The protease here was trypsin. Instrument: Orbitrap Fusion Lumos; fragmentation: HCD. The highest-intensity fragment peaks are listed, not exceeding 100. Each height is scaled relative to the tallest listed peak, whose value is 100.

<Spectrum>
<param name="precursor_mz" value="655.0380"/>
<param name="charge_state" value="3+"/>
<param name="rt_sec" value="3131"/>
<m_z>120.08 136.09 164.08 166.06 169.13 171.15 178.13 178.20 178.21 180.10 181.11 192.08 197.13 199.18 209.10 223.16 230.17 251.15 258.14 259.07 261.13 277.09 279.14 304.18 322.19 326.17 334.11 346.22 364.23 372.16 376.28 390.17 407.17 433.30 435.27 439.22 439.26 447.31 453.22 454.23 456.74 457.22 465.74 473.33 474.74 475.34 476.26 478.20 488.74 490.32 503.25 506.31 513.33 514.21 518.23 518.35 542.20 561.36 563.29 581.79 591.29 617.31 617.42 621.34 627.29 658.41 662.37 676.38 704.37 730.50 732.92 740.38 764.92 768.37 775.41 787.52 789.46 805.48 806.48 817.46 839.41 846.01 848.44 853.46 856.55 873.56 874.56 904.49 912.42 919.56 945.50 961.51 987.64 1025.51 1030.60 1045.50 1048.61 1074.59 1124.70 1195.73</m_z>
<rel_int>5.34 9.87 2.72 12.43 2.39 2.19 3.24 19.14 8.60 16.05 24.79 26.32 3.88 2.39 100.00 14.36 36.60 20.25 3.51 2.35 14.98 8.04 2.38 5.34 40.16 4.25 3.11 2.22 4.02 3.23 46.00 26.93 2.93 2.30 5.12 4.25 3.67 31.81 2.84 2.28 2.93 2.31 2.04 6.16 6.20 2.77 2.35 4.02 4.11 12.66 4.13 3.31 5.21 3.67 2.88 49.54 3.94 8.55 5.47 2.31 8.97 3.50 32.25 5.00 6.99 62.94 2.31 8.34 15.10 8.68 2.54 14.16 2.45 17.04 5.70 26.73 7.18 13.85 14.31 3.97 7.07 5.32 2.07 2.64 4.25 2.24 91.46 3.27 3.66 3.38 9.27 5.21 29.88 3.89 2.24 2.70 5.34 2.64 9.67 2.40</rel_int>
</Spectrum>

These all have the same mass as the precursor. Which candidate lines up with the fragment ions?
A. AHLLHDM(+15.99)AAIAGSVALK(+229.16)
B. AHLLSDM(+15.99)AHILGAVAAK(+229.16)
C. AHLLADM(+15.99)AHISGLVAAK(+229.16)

C fits best. The matched b and y ions number 9 for A, 8 for B and 20 for C.

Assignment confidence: 99%
Fragment annotation: 376.28 is y1, 447.31 is y2, 518.35 is y3, 617.42 is y4, 730.50 is y5, 787.52 is y6, 874.56 is y7, 987.64 is y8, 1124.70 is y9, 1195.73 is y10, 764.92 is y13^2, 209.10 is b2, 322.19 is b3, 435.27 is b4, 506.31 is b5, 621.34 is b6, 768.37 is b7, 839.41 is b8, 488.74 is b9^2, 617.31 is b12^2, 856.55 is y7-H2O, 732.92 is y13-CH4SO^2, 304.18 is b3-H2O, 704.37 is b7-CH4SO, 775.41 is b8-CH4SO, 181.11 is a2, 740.38 is a7, 223.16 is HL-CO internal, 251.15 is HL internal, 258.14 is ISG internal, 334.11 is ADM(+15.99) internal, 364.23 is HLL internal, 230.17 is tag ion